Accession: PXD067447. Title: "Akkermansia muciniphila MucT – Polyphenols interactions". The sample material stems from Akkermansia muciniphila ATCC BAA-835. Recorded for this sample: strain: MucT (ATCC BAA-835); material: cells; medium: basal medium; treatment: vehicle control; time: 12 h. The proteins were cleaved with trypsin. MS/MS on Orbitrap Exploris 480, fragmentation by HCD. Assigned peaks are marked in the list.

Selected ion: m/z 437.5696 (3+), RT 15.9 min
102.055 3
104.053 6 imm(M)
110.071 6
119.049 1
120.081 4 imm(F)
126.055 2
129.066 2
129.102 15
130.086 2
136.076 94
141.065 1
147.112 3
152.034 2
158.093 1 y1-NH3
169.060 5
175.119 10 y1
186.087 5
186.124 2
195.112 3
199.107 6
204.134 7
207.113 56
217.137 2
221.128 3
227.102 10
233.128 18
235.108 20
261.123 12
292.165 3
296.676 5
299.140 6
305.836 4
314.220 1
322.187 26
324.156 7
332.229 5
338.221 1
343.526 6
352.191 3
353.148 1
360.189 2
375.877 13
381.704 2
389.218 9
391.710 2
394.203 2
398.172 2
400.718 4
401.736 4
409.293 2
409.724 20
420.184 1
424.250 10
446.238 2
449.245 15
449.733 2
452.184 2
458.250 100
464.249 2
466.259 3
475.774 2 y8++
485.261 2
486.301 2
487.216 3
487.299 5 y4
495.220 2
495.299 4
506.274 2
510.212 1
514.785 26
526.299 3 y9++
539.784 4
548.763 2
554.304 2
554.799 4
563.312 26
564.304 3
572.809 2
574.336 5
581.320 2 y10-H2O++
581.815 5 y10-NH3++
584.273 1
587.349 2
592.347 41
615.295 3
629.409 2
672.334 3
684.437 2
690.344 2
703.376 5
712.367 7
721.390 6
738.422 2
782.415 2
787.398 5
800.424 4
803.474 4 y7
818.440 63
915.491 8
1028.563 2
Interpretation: MQTFSTKAQLR, probability 0.90
Mods: none
Cleavages seen: 5 of 10
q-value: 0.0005
Measured neutral mass: 1309.687 Da
Order taken from the database: M1-Q2, S5-K7, A8-L10
Apparently also in the isolation window: AYYPPEPYKGK, 3+, precursor 438.22. Ions: y1 147.112, y2 204.134, b2 235.108, y3 332.229, b3 398.172, b4 495.220, y5 592.347, y6 721.390, y7 818.440, y8 915.491